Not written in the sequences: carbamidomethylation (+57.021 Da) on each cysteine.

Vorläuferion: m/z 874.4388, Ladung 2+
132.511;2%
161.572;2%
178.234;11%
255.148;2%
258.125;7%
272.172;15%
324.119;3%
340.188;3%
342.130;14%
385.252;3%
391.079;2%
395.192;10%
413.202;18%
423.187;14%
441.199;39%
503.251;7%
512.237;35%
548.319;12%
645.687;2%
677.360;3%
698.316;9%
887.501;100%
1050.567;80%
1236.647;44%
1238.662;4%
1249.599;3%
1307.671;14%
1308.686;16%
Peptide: (-17.03)-QETVAWYPLEYIPR (secure)
Modifications: cyclisation to pyroglutamate on the N-terminus | Elemental formula: C84H118N18O23 | Calculated monoisotopic mass: 1746.8617 Da | Error: +0.8 ppm | Backbone bonds with an ion: 9 of 13 | Precursor neutral mass: 1746.863 Da
Annotation: y2 +PR at 272.172; y3 +I at 385.252; y4 +Y at 548.319; y5 +E at 677.360; y7 +PL at 887.501; y8 +Y at 1050.567; y9 +W at 1236.647; y10 +A at 1307.671; b3 +(-17.03)-QET at 342.130; b4 +V at 441.199; b5 +A at 512.237; b6 +W at 698.316; y2-NH3 at 255.148; b3-H2O at 324.119; b4-H2O at 423.187; a4 at 413.202; internal AW at 258.125; internal PLE at 340.188; internal YPLE at 503.251; y10 isotope at 1308.686

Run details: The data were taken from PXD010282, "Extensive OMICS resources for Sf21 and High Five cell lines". Organisms in this study: Spodoptera frugiperda and Trichoplusia ni. Sample details: strain: High Five; material: cells; extract: tryptic peptides, high pH reversed-phase prefractionated; method: MaxQuant Andromeda peak list, HCD FTMS. The digest was prepared with trypsin. Multiply charged fragments may be listed at their singly charged m/z, since the data were charge-deconvoluted.